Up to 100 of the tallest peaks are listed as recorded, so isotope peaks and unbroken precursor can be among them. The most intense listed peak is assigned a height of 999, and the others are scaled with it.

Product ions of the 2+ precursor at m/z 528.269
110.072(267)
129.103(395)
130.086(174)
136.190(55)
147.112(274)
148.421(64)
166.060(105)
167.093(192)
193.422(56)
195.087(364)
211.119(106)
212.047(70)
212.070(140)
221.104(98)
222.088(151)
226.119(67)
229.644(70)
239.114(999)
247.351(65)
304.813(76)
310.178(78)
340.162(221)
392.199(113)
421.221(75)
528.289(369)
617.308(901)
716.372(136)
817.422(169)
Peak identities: 147.112 = y1 +K; 392.199 = y3 +NM; 617.308 = y5 +PQ; 716.372 = y6 +V; 817.422 = y7 +T; 239.114 = b2 +TH; 340.162 = b3 +T; 129.103 = y1-H2O; 130.086 = y1-NH3; 221.104 = b2-H2O; 421.221 = b4-H2O; 211.119 = a2; 226.119 = PQ internal; 110.072 = immonium H
Peptide call: THTVPQNMK (high)
Mods: none
Molecular formula: C44H74N14O14S
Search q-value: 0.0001
Protein match: Sorbitol dehydrogenase (gutB, Q06004)
Protein's organism: Bacillus subtilis
Order not fixed by the main ion series: T1-H2, P5-Q6, N7-M8

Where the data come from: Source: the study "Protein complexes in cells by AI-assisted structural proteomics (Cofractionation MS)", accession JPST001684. Sample from Bacillus subtilis subsp. subtilis str. 168. The sample: strain: 168. The sample was digested using trypsin. Data were collected on Q Exactive.